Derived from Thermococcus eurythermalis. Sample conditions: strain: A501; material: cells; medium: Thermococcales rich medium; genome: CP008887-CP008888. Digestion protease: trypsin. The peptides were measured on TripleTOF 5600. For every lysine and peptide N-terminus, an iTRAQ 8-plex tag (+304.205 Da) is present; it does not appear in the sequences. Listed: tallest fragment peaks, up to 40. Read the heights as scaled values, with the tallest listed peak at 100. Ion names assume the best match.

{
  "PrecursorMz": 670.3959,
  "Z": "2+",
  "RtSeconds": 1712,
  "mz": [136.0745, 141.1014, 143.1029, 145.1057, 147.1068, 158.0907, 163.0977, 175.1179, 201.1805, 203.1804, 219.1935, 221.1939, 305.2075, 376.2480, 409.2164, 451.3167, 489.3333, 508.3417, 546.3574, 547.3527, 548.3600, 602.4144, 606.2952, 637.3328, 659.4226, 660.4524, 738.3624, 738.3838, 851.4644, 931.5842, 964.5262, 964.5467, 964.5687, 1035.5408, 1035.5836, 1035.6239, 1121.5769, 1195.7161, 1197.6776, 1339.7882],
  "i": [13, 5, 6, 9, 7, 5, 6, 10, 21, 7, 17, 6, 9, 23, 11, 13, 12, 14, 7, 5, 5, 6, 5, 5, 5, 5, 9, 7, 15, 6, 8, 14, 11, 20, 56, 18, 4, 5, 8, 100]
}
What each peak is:
ion	m/z
y1	175.1179
y3	409.2164
y5	637.3328
y6	738.3838
y7	851.4644
y8	964.5467
b1	376.2480
b2	489.3333
b3	602.4144
b6	931.5842
y1-17	158.0907
precursor	1339.7882
immonium Y	136.0745
Interpretation: ALLTVEAYR - 0.99
Mods: only the fixed ones | Elemental formula: C54[13C]7H102N15[15N]O17 | Mass error: -3.1 ppm | Backbone bonds with an ion: 6 of 8 | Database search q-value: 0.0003 | From protein: Uncharacterized protein (TEU_08165, A0A097QV02) | Location: 28-36 | Organism: Thermococcus eurythermalis | Measured neutral mass: 1338.777 Da